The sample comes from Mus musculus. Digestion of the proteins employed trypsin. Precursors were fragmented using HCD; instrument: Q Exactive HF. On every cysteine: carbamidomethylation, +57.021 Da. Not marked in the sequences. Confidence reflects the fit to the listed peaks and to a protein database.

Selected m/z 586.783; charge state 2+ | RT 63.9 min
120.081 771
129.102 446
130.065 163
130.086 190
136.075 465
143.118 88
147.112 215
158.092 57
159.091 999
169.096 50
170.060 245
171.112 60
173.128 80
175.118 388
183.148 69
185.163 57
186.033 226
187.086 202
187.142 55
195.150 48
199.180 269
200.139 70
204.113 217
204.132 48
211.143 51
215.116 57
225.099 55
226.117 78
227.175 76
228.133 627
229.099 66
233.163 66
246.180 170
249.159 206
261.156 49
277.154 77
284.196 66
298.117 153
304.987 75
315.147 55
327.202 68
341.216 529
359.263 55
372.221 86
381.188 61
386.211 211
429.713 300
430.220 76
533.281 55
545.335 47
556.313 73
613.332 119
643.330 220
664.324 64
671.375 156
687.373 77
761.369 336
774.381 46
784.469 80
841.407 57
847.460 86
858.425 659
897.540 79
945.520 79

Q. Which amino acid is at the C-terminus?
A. The residue is arginine (R).

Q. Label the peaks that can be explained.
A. y1 +R 175.12 | y4 +PGG 386.21 | y5 +F 533.28 | y6 +M 664.32 | y7 +P 761.37 | y7++ 381.19 | y8 +P 858.43 | y8++ 429.71 | b2 +WQ 315.15 | y1-NH3 158.09 | y2-NH3 215.12 | y8-NH3 841.41 | b2-NH3 298.12 | immonium F 120.08 | immonium W 159.09

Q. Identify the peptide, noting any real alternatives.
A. WQPPMFPGGR
Confidence in the match: near certain, 99%